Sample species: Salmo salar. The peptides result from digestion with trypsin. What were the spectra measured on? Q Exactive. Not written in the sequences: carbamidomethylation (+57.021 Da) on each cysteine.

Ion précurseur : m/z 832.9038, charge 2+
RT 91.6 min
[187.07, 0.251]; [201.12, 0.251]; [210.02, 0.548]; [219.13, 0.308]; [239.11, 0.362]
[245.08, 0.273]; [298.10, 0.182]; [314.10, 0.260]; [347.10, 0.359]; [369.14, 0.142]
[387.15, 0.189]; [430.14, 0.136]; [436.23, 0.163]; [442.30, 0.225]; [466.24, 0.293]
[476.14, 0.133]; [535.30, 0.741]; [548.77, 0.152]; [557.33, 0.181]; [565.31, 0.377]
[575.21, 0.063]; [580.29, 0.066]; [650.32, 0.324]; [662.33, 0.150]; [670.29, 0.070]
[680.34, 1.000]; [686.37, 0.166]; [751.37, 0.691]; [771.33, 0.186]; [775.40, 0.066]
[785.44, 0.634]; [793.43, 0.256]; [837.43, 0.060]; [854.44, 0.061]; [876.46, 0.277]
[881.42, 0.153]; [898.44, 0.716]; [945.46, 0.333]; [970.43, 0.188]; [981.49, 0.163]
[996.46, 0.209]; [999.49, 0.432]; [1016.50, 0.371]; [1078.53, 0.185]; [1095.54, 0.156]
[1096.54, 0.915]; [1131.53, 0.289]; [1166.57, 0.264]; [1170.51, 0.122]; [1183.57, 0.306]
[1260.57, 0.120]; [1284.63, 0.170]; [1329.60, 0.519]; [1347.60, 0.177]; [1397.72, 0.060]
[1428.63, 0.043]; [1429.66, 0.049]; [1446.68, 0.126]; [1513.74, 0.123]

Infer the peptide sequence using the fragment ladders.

The 2+ precursor ion, m/z 832.9038, has neutral mass 1663.793 Da.

b series, N-terminal residue first, counted from a proton (1.007):
b 442.30: +441.29 = an unassigned stretch
b 557.33: +115.03 = D
b 686.37: +129.04 = E
b 785.44: +99.07 = V
b 945.46: +160.02 = C(+57.02)
b 1016.50: +71.04 = A
b 1131.53: +115.03 = D
b 1260.57: +129.04 = E
b 1347.60: +87.03 = S
b 1446.68: +99.08 = V
Last b -> MH+ - H2O (whole peptide): 200.11 = a gap that may be L/I + S, or T + V (this step gives no order)

The steps fix [441.29]DEVCADESV[200.11], where a mass stands for residues that they leave open.

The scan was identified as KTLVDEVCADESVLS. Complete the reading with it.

KTLV weighs 441.295, for the gap of 441.29.
LS weighs 200.116, for the gap of 200.11.
The whole peptide comes to 1663.797 Da, against 1663.793 measured.

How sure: 99%
Labelled peaks:
201.12  y2-H2O
219.13  y2
347.10  int CAD
442.30  b4
476.14  int CADE
557.33  b5
686.37  b6
785.44  b7
945.46  b8
999.49  b9-NH3
1016.50  b9
1131.53  b10
1260.57  b11
1329.60  b12-H2O
1347.60  b12
1429.66  b13-NH3
1446.68  b13